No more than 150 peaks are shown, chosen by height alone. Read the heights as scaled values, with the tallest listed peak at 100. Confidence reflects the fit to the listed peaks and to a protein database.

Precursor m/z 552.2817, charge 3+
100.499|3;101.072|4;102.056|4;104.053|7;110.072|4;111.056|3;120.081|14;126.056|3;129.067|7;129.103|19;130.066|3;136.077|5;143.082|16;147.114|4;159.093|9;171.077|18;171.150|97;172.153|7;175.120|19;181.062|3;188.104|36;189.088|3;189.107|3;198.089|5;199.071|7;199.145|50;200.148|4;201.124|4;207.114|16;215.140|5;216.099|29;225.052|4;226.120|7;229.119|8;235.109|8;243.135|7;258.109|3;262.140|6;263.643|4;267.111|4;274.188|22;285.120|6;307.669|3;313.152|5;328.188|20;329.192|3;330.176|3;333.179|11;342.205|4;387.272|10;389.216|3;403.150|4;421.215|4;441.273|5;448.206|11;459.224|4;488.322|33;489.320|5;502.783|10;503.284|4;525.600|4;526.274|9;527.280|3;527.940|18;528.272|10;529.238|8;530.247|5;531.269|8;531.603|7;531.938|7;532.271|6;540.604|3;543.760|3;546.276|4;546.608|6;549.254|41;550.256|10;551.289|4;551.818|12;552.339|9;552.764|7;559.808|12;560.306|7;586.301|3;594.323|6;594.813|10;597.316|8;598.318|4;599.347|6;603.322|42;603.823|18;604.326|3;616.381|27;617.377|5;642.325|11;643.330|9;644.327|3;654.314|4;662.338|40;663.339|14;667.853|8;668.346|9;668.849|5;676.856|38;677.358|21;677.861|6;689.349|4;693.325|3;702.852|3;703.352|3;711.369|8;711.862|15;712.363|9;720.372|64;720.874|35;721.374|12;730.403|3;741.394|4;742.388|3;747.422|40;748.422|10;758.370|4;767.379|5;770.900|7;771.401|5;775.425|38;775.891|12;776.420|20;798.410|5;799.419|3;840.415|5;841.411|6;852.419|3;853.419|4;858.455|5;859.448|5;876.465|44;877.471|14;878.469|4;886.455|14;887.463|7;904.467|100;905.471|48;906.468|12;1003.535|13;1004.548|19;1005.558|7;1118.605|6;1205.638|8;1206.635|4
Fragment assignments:
101.072 immonium Q
102.056 immonium E
104.053 immonium M
120.081 immonium F
171.077 int(TS-H2O)
175.120 y1
188.104 a2
189.088 int(TS)
189.107 a2 isotope
198.089 b2-H2O
199.071 b2-NH3
207.114 int(SF-CO)
215.140 int(TL)
216.099 b2
235.109 int(SF)
274.188 y2
285.120 b3-H2O
330.176 int(SNK)
387.272 y3
459.224 int(SNKE)
488.322 y4
502.783 y8 2+
503.284 y8 2+ isotope
546.276 p-H2O 3+
546.608 p-NH3 3+
559.808 y9 2+
560.306 y9 2+ isotope
594.813 y10-NH3 2+
599.347 y5-NH3
603.322 y10 2+
603.823 y10 2+ isotope
604.326 y10 2+ 2nd isotope
616.381 y5
667.853 y11-H2O 2+
668.346 y11-NH3 2+
668.849 y11-NH3 2+ isotope
676.856 y11 2+
677.358 y11 2+ isotope
677.861 y11 2+ 2nd isotope
711.369 y12-H2O 2+
711.862 y12-NH3 2+
712.363 y12-NH3 2+ isotope
720.372 y12 2+
720.874 y12 2+ isotope
721.374 y12 2+ 2nd isotope
747.422 y6
748.422 y6 isotope
770.900 y13 2+
771.401 y13 2+ isotope
858.455 y7-H2O
876.465 y7
877.471 y7 isotope
878.469 y7 2nd isotope
1118.605 y9
1205.638 y10
1206.635 y10 isotope
Best candidate: NTSFSNKEMQTLVR, very strong, 99%
Mods: none | Elemental formula: C69H115N21O24S | Theoretical neutral mass: 1653.8145 Da | Mass error: +5.3 ppm | Intensity explained: 44% | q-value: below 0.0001 | Source protein: HMGL-like domain protein (DVU_0398, Q72F17) | Residues: 430-443 | Species: Nitratidesulfovibrio vulgaris | Order taken from the database: none
Likely co-fragmented peptide: VVELITDADK/2 at m/z 551.81, with y1 147.114, b2 199.145, y2 262.140, b3 328.188, y3 333.179, b4 441.273, y4 448.206, y5 549.254, y6 662.338, y7 775.425, y8 904.467, y9 1003.535

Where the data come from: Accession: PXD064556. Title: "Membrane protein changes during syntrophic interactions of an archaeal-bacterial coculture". The study covers Nitratidesulfovibrio vulgaris str. Hildenborough and Methanococcus maripaludis S2. The sample: material: whole cells; medium: CCMA medium, anaerobic, 37 °C; time: stationary phase. Protease used: trypsin. The measurements used Orbitrap Exploris 480 as the mass spectrometer and HCD for fragmentation.